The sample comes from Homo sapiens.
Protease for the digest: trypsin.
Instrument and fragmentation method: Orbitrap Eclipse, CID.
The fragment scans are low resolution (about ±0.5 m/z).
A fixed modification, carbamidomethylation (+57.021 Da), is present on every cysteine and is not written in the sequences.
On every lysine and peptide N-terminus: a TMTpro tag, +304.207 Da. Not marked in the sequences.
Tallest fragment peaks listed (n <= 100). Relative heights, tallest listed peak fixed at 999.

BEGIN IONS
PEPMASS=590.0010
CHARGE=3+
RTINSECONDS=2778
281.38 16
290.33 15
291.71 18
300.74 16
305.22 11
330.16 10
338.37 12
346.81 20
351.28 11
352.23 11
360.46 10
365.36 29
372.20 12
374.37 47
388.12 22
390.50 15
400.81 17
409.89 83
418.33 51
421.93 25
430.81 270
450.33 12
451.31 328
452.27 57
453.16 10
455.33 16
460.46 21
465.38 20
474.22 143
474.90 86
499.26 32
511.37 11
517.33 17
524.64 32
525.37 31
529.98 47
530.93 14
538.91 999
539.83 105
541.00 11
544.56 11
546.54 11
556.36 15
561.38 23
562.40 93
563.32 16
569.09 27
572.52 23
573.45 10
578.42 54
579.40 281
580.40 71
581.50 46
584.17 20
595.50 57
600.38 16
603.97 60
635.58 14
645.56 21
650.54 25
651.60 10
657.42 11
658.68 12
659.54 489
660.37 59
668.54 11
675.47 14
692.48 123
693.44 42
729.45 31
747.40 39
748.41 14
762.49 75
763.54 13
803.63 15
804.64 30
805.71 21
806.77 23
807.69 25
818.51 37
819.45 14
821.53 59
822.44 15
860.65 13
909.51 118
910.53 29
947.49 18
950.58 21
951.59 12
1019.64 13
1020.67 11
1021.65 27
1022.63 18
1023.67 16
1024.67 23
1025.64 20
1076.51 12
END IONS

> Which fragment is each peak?
451.31 (y1 +K), 579.40 (y2 +Q), 692.48 (y3 +L), 821.53 (y4 +E), 950.58 (y5 +E), 1021.65 (y6 +A), 499.26 (b2 +GH), 747.40 (b4 +TF), 818.51 (b5 +A), 409.89 (b5++), 474.22 (b6++ +E), 538.91 (b7++ +E), 595.50 (b8++ +L), 659.54 (b9++ +Q), 561.38 (y2-H2O), 562.40 (y2-NH3), 729.45 (b4-H2O), 452.27 (y1 M+1), 563.32 (y2-NH3 M+1), 580.40 (y2 M+1), 693.44 (y3 M+1), 748.41 (b4 M+1), 819.45 (b5 M+1), 822.44 (y4 M+1), 951.59 (y5 M+1), 1022.63 (y6 M+1)

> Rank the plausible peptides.
GHTFAEELQK
Match confidence: secure
Could also be: none close

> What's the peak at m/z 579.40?
The identity of the m/z 579.40 peak is y2: the last 2 residues (QK), charge 1+.

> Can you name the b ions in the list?
b2, b4, b5, b6, b7, b8 and b9.

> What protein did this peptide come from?
Corrinoid adenosyltransferase MMAB (MMAB, Q96EY8), residues 107 to 116.

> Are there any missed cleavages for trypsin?
No site was missed.